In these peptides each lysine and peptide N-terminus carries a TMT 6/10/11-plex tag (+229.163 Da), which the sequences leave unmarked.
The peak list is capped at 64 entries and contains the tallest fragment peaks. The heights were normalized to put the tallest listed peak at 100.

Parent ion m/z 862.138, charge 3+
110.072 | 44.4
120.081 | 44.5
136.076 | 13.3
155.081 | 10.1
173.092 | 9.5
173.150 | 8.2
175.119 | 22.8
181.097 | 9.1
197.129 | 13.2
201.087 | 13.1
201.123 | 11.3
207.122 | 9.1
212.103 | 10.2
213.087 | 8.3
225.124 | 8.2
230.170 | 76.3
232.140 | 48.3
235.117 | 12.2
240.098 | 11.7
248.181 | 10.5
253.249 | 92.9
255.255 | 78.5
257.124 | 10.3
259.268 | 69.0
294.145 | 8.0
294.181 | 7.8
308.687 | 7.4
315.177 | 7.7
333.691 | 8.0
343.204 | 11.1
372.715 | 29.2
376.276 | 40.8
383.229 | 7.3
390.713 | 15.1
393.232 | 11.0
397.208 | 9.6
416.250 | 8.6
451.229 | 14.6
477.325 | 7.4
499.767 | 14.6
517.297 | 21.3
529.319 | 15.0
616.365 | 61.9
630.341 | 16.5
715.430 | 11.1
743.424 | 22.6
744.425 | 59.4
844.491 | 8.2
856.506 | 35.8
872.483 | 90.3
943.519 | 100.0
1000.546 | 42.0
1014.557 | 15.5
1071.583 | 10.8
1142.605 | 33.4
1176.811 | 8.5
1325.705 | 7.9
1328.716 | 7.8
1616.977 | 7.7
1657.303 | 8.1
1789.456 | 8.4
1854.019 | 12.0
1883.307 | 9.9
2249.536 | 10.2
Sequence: WTVQQAAELSVAAPTIAASLDGR
How sure: 99%
PTMs: only the fixed ones
Formula: C111[13C]4H187N30[15N]O36
Explained intensity: 42%
Bonds covered: 13 of 22
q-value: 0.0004
Source protein: 6-phosphogluconate dehydrogenase, decarboxylating (KIW84_070766, A0A9D4VGJ8)
Stretches of unproven order: E8-L9, S10-V11, P14-D21
Explained peaks:
175.12  y1
232.14  y2
1000.55  y10
1071.58  y11
1142.61  y12
1328.72  y14
416.25  b1
517.30  b2
616.37  b3
744.43  b4
872.48  b5
943.52  b6
1014.56  b7
1325.71  b10-H2O
844.49  a5
383.23  internal-APTI
230.17  intact tag

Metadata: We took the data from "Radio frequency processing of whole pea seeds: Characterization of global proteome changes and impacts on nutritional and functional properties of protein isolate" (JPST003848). Sample organism: Lathyrus oleraceus subsp. oleraceus. Experimental condition: material: seed protein isolate. Digestion enzyme: trypsin. Mass spectrometer used: Q Exactive.